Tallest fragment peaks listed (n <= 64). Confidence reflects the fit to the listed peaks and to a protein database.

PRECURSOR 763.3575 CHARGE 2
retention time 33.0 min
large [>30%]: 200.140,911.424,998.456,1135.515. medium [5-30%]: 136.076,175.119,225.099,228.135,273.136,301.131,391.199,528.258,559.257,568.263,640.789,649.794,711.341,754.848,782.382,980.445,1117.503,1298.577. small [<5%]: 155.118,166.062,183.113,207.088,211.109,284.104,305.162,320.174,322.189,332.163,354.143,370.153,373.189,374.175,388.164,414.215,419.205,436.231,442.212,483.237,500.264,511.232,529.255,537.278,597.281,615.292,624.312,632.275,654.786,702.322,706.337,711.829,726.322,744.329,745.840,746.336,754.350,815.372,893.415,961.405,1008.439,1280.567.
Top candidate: NLYHSEASSTNFR (very high)
Chemical formula: C65H96N20O23
Precursor mass error: +3.1 ppm
Bond coverage: 12 of 12
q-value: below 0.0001
Protein's organism: Zalophus californianus
Fragment ions: y1+ = 175.119; y2+ = 322.189; y3+ = 436.231; y4+ = 537.278; y5+ = 624.312; y6+ = 711.341; y7+ = 782.382; y8+ = 911.424; y9+ = 998.456; y10+ = 1135.515; y10++ = 568.263; y11+ = 1298.577; y11++ = 649.794; y12++ = 706.337; b2+ = 228.135; b3+ = 391.199; b4+ = 528.258; b5+ = 615.292; b6+ = 744.329; b7+ = 815.372; y2-NH3+ = 305.162; y3-NH3+ = 419.205; y8-H2O+ = 893.415; y9-H2O+ = 980.445; y10-H2O+ = 1117.503; y10-H2O++ = 559.257; y11-H2O+ = 1280.567; y11-H2O++ = 640.789; b2-NH3+ = 211.109; b3-H2O+ = 373.189; b3-NH3+ = 374.175; b4-NH3+ = 511.232; b5-H2O+ = 597.281; b6-H2O+ = 726.322; a2+ = 200.140; a4+ = 500.264; precursor-H2O++ = 754.350; precursor-NH3++ = 754.848; int. HS-H2O = 207.088; int. HS = 225.099; int. YH-CO = 273.136; int. YH = 301.131; int. HSE = 354.143; int. YHS-H2O = 370.153; int. YHS = 388.164; int. LYH = 414.215; Y immonium = 136.076

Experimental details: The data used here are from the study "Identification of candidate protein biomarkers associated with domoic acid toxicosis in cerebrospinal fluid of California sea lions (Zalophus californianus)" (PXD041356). Sample organism: Zalophus californianus. Sample conditions: material: cerebrospinal fluid; setting: stranded animals in rehabilitation, collected post-mortem. Proteins were digested with trypsin. The mass spectrometer used for acquisition was Orbitrap Fusion Lumos.